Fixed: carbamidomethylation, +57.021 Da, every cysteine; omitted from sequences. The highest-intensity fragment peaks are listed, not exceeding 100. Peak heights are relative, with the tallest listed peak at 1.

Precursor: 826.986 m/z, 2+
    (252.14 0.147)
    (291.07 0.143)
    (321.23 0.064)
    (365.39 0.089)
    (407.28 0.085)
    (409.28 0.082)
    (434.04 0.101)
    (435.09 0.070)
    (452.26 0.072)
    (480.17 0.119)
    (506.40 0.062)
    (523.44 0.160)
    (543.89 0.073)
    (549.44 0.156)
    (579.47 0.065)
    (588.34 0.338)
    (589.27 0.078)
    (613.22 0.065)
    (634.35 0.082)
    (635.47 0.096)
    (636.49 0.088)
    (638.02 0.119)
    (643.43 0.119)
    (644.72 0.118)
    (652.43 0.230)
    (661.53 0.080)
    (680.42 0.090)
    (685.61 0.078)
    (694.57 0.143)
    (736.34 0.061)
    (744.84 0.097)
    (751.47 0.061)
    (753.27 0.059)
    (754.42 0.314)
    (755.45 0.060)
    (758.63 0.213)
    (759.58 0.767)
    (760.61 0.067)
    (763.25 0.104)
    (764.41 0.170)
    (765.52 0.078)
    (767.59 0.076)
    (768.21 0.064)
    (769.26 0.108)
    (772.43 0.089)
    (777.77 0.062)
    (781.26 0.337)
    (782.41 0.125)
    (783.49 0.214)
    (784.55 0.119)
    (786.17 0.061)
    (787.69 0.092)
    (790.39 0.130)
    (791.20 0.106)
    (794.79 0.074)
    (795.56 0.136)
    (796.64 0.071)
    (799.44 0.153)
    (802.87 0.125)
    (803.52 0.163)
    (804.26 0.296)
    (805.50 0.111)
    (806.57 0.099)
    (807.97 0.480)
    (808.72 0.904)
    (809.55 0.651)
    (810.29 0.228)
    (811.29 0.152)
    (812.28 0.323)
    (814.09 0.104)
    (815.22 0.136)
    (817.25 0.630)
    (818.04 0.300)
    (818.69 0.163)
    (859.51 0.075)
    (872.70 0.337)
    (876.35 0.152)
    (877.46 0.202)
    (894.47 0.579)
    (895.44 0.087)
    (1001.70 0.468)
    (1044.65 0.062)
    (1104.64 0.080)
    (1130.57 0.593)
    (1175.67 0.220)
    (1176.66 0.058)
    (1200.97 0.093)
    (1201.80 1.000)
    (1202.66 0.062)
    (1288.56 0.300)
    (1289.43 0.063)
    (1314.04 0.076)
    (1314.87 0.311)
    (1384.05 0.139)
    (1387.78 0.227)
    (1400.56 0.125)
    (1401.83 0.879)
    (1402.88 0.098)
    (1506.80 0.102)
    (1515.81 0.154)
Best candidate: HNSIAEEIPIAIVLK[Label:13C(6)] 0.99
Modifications: a heavy SILAC label on K15
Monoisotopic mass: 1651.9604 Da
Organism: Saccharomyces cerevisiae
Precursor neutral mass: 1651.957 Da
Residues the ladder does not order: P9-I10, L14-K15
Ions assigned: 252.14 -> b2, 321.23 -> b3-18, 365.39 -> y3, 452.26 -> b4, 506.40 -> b5-17, 549.44 -> y5, 588.34 -> b11(2+), 634.35 -> b6-18, 652.43 -> b6, 694.57 -> b13(2+), 758.63 -> y14(2+), 759.58 -> y7, 760.61 -> y7 13C, 764.41 -> b7-17, 765.52 -> b7-17 13C, 781.26 -> b7, 782.41 -> b7 13C, 872.70 -> y8, 877.46 -> b8-17, 894.47 -> b8, 895.44 -> b8 13C, 1001.70 -> y9, 1104.64 -> b10, 1130.57 -> y10, 1175.67 -> b11, 1176.66 -> b11 13C, 1201.80 -> y11, 1202.66 -> y11 13C, 1314.87 -> y12, 1387.78 -> b13, 1401.83 -> y13, 1402.88 -> y13 13C, 1515.81 -> y14

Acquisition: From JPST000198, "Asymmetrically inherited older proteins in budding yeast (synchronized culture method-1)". This one is from Saccharomyces cerevisiae. Recorded for this sample: material: mother cells; treatment: alpha-factor synchronization; time: one cell cycle after G1 release; fraction: fraction 7. Proteins were proteolysed with trypsin. The mass spectrometer used for acquisition was LTQ Orbitrap. MS2 resolution: low (0.5 m/z tolerance).